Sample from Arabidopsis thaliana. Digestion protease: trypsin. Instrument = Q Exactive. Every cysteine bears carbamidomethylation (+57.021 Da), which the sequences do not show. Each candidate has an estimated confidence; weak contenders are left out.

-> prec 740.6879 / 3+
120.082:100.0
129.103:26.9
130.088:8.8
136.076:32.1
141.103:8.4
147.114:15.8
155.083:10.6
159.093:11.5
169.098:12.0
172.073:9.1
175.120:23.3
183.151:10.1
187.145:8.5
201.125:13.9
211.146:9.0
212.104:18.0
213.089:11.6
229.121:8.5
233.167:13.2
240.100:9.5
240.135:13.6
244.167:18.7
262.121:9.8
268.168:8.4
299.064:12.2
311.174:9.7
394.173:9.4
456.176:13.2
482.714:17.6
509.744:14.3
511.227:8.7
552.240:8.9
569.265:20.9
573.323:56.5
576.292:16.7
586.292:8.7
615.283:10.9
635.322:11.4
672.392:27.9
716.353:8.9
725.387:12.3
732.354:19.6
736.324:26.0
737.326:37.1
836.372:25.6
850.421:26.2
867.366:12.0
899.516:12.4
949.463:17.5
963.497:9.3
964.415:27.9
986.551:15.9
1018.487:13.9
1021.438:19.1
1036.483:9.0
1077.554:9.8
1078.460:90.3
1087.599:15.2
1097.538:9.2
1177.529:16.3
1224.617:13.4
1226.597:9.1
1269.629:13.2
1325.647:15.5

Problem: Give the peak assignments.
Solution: {"175.120": "y1 +R", "576.292": "y4 +WNT", "736.324": "y5 +C", "867.366": "y6 +M", "964.415": "y7 +P", "482.714": "y7^2+", "1021.438": "y8 +G", "511.227": "y8^2+", "1078.460": "y9 +G", "1177.529": "y10 +V", "172.073": "b2 +GN", "569.265": "b7", "394.173": "b5-NH3", "552.240": "b7-NH3", "212.104": "int(GGP)", "240.135": "int(PAA)", "311.174": "int(PAAA)", "120.082": "imm. F", "159.093": "imm. W"}

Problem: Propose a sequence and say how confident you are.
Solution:
* GNPAAASVVEFVGGPMCWNTR: 99%